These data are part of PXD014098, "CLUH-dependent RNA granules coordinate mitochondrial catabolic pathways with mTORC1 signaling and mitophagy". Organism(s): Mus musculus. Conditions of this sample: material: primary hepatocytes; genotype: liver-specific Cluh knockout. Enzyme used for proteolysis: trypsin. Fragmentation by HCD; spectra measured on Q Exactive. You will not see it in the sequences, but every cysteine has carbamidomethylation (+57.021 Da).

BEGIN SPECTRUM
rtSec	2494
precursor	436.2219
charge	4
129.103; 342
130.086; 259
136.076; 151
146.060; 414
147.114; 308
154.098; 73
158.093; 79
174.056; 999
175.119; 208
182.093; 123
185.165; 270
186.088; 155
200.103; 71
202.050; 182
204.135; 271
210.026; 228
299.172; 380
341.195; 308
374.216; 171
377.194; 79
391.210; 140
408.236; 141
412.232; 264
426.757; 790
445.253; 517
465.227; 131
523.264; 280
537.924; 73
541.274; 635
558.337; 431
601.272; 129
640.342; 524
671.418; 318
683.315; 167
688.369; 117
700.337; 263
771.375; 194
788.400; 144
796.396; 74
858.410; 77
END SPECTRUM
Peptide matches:
* IVRASNGDAW(+31.99)VEAHGK, high
Formula: C74H116N24O25 | Calculated mass: 1740.8543 Da | Taxon: Mus musculus
Ion assignments: y1-H2O (129.103), y1-NH3 (130.086), y1 (147.114), a2 (185.165), y2 (204.135), y3 (341.195), y4 (412.232), y8++ (465.227), y5-H2O (523.264), y5 (541.274), y6 (640.342), b8-NH3 (796.396), y7 (858.410)